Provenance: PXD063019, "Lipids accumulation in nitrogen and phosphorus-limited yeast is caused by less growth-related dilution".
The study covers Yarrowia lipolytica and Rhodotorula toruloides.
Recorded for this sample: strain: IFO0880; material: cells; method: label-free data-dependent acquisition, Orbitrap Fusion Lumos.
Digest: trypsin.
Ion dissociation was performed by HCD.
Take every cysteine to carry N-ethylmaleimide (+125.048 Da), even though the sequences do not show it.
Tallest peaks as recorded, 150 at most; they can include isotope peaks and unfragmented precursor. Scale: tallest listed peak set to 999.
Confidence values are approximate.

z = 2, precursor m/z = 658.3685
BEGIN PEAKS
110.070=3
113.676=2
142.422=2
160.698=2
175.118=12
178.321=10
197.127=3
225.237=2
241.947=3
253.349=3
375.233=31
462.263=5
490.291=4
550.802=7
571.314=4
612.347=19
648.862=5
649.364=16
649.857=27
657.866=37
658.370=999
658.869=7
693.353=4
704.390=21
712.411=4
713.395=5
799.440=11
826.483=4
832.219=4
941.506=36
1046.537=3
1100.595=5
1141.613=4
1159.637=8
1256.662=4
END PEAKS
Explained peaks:
175.12: y1
375.23: y3
571.31: b11 2+
612.35: b6
649.36: p-H2O 2+
649.86: p-NH3 2+
658.37: p 2+
658.87: p 2+ 13C
704.39: y6
713.40: b7
826.48: b8
941.51: b9
1046.54: y10
1141.61: b11
1159.64: y11
Peptide call: RLVAGDTLDLSR
Match probability: 99%
Backbone bonds with an ion: 7 of 11 | Neutral mass: 1314.722 Da